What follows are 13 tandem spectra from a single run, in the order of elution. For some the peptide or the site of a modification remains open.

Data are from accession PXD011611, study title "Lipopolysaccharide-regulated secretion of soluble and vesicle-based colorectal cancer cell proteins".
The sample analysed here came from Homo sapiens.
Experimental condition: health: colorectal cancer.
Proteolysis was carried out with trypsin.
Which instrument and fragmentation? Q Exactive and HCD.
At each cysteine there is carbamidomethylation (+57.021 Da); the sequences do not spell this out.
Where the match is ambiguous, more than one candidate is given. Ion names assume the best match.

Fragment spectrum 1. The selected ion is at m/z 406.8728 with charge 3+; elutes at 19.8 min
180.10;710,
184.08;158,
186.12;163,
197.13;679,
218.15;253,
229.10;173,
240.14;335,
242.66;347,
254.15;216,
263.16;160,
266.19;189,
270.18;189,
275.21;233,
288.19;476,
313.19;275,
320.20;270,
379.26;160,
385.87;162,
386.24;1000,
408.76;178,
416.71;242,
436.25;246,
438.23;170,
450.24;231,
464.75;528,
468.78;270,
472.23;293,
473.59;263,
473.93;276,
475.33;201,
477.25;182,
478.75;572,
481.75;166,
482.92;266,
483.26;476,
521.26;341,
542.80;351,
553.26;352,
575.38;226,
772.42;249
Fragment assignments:
mz,ion
218.15,y2 +AK
386.24,y4 +PA
772.42,y7 +DE[Methyl]K
553.26,y10++ +M[Oxidation]GE
320.20,y6-H2O++
521.26,y10-CH4SO++
197.13,b2-CH4SO
254.15,b3-CH4SO
Top candidate: LM[Oxidation]GEDE[Methyl]KPAAK
Assignment confidence: 30%
Could also be: LM[Oxidation]GED[Methyl]EKPAAK [5%]; none of these [65%]
Same sequence; the site is what is uncertain.

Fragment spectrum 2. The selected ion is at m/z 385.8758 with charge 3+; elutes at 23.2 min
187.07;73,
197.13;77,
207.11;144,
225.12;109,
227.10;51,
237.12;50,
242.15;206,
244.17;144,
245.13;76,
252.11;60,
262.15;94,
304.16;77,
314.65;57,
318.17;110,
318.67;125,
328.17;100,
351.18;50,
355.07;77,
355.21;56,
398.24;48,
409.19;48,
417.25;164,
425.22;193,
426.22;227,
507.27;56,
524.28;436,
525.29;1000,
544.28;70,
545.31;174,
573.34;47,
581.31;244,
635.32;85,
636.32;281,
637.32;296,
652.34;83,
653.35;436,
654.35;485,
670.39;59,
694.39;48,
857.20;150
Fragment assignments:
mz,ion
304.16,y2 +D[Methyl]R
417.25,y3 +L
573.34,y5 +GV
670.39,y6 +P
Top candidate: NQKDPGVLD[Methyl]R
Assignment confidence: 35%
Could also be: none of these [65%]

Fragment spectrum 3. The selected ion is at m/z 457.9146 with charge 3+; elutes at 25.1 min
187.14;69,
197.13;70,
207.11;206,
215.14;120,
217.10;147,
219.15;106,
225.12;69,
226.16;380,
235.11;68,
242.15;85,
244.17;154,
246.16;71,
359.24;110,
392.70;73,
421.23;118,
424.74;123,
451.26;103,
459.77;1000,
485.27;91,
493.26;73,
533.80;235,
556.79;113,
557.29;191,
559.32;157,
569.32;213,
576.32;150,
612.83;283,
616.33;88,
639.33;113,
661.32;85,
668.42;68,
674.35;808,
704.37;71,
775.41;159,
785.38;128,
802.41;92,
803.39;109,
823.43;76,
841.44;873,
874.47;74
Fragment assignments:
mz,ion
244.17,y2 +PK
616.33,y6
841.44,y8 +PQ
421.23,y8++
485.27,y9++ +K
533.80,y10++ +P
569.32,y11++ +A
612.83,y12++ +S
235.11,b2 +FS
226.16,y2-H2O
823.43,y8-H2O
217.10,b2-H2O
207.11,a2
Top candidate: FSAPKPQTSPSPK
Assignment confidence: 99%
Modifications: none
Calculated monoisotopic mass: 1370.7194 Da
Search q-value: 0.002
Order taken from the database: P6-Q7, T8-S11, P12-K13

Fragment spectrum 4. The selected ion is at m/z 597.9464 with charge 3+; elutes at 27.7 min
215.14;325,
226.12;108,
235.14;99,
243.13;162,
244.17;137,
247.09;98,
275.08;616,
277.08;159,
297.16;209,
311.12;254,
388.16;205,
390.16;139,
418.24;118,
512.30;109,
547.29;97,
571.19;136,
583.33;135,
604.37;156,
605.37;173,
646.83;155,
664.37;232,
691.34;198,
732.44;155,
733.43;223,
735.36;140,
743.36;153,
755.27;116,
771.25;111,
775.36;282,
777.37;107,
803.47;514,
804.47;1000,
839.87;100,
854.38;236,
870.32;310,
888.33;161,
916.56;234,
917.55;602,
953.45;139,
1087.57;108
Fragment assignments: none
Top candidate: no confident match

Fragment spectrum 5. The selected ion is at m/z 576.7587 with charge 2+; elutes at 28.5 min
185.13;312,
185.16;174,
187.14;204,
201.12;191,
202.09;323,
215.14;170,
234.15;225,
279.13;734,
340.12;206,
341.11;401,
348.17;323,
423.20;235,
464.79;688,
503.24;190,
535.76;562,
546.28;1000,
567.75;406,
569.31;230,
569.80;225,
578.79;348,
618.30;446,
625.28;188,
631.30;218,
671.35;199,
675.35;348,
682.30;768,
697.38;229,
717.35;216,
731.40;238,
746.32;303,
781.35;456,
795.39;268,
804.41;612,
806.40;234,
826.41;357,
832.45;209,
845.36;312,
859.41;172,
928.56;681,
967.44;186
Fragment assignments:
mz,ion
625.28,y4
682.30,y5 +G
795.39,y6 +L
967.44,y8 +GD
746.32,b7
340.12,b4-H2O
341.11,b4-NH3
567.75,prec-H2O++
Top candidate: QGGDLGW[Dioxidation]MTR
Assignment confidence: 55%
Could also be: QGGDLGWM[Dioxidation]TR [30%]
Same sequence; the site is what is uncertain.

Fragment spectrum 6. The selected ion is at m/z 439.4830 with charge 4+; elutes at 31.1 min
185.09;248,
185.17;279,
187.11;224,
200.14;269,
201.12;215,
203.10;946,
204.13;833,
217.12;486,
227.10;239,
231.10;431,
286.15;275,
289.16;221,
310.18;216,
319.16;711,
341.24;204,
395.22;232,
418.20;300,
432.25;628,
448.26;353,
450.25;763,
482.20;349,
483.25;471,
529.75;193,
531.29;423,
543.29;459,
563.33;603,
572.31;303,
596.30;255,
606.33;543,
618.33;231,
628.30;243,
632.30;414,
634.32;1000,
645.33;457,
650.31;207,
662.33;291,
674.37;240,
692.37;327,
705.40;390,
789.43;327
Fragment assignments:
mz,ion
450.25,y3 +FQR
563.33,y4 +I
692.37,y5 +E
789.43,y6 +P
395.22,y6++
483.25,b9++
596.30,b11++ +PE
286.15,y2-NH3
674.37,y5-H2O
Top candidate: RGHKDTAQAPEIFQR via the M+1 peak
Assignment confidence: 90%
Modifications: none
Calculated monoisotopic mass: 1752.9020 Da
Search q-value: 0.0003
Order taken from the database: R1-A9, F13-R15

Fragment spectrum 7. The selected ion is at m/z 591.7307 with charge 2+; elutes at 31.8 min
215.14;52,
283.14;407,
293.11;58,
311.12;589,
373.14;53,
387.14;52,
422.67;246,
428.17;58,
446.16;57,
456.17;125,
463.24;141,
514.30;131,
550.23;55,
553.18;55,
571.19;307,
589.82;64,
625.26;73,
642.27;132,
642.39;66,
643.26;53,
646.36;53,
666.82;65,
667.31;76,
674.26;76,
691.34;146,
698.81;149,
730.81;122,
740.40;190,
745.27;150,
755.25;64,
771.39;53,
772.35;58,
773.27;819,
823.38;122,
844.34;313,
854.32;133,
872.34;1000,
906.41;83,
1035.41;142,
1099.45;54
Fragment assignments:
mz,ion
311.12,y2 +YE
456.17,b4
571.19,b5 +D
773.27,b6 +W[Oxidation]
387.14,b6++
872.34,b7 +V
1035.41,b8 +Y
293.11,y2-H2O
553.18,b5-H2O
755.25,b6-H2O
854.32,b7-H2O
428.17,a4
745.27,a6
844.34,a7
Top candidate: SCAHDW[Oxidation]VYE
Assignment confidence: 90%
Modifications: oxidation on W6
Calculated monoisotopic mass: 1181.4448 Da
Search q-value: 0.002
Order taken from the database: S1-H4

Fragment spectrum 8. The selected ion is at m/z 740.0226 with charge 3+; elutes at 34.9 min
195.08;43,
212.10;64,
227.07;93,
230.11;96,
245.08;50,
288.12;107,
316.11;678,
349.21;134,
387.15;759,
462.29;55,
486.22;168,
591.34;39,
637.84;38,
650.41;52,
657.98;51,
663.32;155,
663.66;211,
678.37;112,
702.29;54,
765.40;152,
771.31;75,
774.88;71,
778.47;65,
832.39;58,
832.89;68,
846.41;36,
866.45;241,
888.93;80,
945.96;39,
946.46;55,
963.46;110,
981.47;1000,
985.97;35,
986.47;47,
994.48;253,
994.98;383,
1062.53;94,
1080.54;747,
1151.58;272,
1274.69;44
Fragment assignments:
mz,ion
650.41,y5
778.47,y6 +Q
1274.69,y10
637.84,y10++
774.88,y12++ +NC
832.39,y13++ +D
888.93,y14++ +L
946.46,y15++ +N[Deamidated]
994.98,y16++ +P
663.66,y16+++
230.11,b2 +TQ
985.97,y16-H2O++
986.47,y16-NH3++
212.10,b2-H2O
832.89,y13++ isotope
Top candidate: TQPN[Deamidated]LDNCPFHDQPHLKR
Assignment confidence: 50%
Could also be: TQPNLDNCPFHDQPHLKR via the M+1 peak [35%]; none of these [15%]
The 1 Da shift has two readings: isotope or deamidation.

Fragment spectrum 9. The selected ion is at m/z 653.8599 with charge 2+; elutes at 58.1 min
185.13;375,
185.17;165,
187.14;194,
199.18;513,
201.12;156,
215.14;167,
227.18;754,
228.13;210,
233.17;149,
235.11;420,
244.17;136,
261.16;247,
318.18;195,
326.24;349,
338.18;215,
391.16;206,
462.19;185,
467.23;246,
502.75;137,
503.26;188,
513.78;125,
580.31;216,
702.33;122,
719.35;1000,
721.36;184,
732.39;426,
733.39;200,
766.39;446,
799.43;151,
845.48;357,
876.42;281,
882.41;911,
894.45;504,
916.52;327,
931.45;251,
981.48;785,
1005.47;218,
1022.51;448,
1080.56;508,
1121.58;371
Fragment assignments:
mz,ion
916.52,y8
228.13,b2 +NL
719.35,b6
Top candidate: NLYTP[Oxidation]NVKVSR
Assignment confidence: 20%
Could also be: ILVSLTMKNCK [5%]; none of these [75%]
The fragments do not clearly separate these candidates.

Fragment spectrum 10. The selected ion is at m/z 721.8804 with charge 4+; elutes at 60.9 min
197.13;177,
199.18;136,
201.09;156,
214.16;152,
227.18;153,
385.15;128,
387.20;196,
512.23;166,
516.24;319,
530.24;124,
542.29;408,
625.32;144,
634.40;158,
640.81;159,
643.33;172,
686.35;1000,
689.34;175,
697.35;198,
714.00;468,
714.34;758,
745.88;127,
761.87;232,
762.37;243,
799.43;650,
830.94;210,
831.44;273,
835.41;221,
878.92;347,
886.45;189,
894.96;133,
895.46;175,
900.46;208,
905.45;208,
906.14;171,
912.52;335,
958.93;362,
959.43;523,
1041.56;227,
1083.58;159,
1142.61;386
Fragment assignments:
mz,ion
689.34,y12++
745.88,y13++ +I
830.94,y15++ +GI
894.96,y16++ +Q
900.46,b9
714.34,y7-NH3
886.45,y16-NH3++
831.44,y15++ isotope
895.46,y16++ isotope
Top candidate: AVCVLKGDGPVQGIINFEQKESN[Deamidated]GPVK
Assignment confidence: 30%
Could also be: AVCVLKGDGPVQGIIN[Deamidated]FEQKESNGPVK [10%]; AVCVLKGDGPVQGIINFEQ[Deamidated]KESNGPVK [10%]; none of these [50%]
Same sequence; the site is what is uncertain.

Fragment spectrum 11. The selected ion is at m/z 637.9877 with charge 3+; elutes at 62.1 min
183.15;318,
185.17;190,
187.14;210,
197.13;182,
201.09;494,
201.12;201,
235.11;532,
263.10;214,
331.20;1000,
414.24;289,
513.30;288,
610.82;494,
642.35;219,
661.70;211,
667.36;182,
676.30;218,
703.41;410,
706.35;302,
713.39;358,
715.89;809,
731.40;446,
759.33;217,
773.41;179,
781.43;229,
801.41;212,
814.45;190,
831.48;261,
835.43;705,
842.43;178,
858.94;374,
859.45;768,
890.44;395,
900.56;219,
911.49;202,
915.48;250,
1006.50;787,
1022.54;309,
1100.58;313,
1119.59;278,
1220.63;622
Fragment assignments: none
Top candidate: no reliable match

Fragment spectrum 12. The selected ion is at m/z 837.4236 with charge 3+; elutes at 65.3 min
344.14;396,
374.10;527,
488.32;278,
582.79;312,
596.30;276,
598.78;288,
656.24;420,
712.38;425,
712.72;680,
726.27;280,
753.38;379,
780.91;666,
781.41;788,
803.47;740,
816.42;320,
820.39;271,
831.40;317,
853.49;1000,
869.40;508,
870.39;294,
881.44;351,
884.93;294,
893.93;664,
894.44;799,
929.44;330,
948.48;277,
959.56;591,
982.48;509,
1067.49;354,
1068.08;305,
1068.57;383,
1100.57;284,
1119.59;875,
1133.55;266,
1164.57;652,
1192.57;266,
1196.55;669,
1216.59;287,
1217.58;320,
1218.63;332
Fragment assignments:
mz,ion
853.49,y15++
893.93,b16++
374.10,b3-NH3
656.24,b6-NH3
884.93,b16-H2O++
831.40,prec-NH3+++
894.44,b16++ isotope
Top candidate: QDM[Oxidation]PNAMPVSELTDKLGLQHLR via the M+1 peak
Assignment confidence: 25%
Could also be: none of these [75%]

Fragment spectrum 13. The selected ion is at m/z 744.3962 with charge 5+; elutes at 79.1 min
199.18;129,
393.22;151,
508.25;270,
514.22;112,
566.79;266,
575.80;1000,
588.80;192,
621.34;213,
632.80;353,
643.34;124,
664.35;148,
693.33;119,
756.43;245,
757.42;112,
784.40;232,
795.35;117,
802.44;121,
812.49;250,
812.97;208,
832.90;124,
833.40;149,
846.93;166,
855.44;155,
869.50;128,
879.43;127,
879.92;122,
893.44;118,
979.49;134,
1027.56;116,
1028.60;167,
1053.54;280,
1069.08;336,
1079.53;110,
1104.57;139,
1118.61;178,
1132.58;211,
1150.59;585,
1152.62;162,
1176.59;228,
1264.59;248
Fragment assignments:
mz,ion
393.22,y3 +FAR
508.25,y4 +D
621.34,y5 +I
784.40,y6 +Y
855.44,y7 +A
1053.54,y9 +PT
1150.59,y10 +P
575.80,y10++
643.34,b6
756.43,b7 +L
869.50,b8 +I
1027.56,b10 +GT
812.49,b16++
1069.08,b21++
1118.61,b22++ +V
1132.58,y10-H2O
566.79,y10-H2O++
514.22,int PADTE
Top candidate: KQSLGELIGTLNAAKVPADTEVVCAPPTAYIDFAR via the M+2 peak
Assignment confidence: 90%
Modifications: only the fixed ones
Calculated monoisotopic mass: 3714.9291 Da
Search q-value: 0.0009
Order taken from the database: K1-E6, G9-T10, L11-V16, P17-E21, V23-A25, P27-T28, F33-R35